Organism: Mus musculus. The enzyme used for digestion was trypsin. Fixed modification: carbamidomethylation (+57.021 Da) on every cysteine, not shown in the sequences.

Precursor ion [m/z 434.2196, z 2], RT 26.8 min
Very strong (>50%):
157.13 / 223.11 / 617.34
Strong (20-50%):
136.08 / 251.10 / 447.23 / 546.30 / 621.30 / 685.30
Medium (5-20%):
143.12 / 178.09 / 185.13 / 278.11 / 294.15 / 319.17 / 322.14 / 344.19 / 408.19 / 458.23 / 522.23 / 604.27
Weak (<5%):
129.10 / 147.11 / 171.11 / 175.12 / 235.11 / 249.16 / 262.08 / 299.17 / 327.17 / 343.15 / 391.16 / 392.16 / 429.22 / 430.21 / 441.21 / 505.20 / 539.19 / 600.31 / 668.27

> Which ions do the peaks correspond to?
136.08	immonium Y
143.12	internal AV-28
171.11	internal AV
175.12	y1
223.11	a2
235.11	internal YA
251.10	b2
299.17	internal AVQ
319.17	y3
322.14	b3
429.22	y4-18
430.21	y4-17
447.23	y4
546.30	y5
600.31	y6-17
617.34	y6

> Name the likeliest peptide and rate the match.
1. SYAVQSGR [99%]

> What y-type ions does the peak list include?
y1, y3, y4, y5 and y6.

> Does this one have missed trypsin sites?
None.